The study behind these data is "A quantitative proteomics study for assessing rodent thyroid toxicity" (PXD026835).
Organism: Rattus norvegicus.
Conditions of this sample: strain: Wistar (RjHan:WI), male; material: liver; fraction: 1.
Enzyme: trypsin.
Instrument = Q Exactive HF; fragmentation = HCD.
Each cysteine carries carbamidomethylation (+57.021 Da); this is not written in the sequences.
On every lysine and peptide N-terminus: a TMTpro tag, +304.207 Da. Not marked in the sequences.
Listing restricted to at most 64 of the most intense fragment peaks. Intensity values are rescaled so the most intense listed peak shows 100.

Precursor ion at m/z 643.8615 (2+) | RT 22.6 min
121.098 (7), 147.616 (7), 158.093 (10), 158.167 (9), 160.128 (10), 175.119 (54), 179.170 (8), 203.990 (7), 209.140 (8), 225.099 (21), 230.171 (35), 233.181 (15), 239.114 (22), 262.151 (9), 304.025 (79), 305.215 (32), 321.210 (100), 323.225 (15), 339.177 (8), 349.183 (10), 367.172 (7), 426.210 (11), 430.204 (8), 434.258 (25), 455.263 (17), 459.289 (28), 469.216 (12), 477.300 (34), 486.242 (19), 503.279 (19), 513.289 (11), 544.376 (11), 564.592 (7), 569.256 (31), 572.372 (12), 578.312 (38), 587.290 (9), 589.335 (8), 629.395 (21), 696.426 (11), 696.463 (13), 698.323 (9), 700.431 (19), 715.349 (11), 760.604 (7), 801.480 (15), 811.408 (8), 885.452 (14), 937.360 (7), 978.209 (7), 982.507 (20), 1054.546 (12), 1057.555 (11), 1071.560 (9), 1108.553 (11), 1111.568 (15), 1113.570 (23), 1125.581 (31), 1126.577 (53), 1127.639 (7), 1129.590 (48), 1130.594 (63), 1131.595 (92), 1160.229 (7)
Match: PGIGATHSSR, probability 99%
Modifications: only the fixed ones
Precursor mass error: +1.6 ppm
Explained intensity: 24%
Protein: Small ribosomal subunit protein uS19 (Rps15, P62845)
Location: 131-140
Taxon: Rattus norvegicus
Observed mass: 1285.708 Da
Order not fixed by the main ion series: none
Peaks accounted for: y1-NH3 = 158.09 | y1 = 175.12 | y2 = 262.15 | cleaved tag = 305.22 | y3 = 349.18 | internal GATH = 367.17 | b2 = 459.29 | y4-NH3 = 469.22 | y4 = 486.24 | b8^2 = 513.29 | a3 = 544.38 | b3 = 572.37 | y5 = 587.29 | b4 = 629.40 | y7-NH3 = 698.32 | b5 = 700.43 | y7 = 715.35 | b6 = 801.48 | y8-NH3 = 811.41 | y9 = 885.45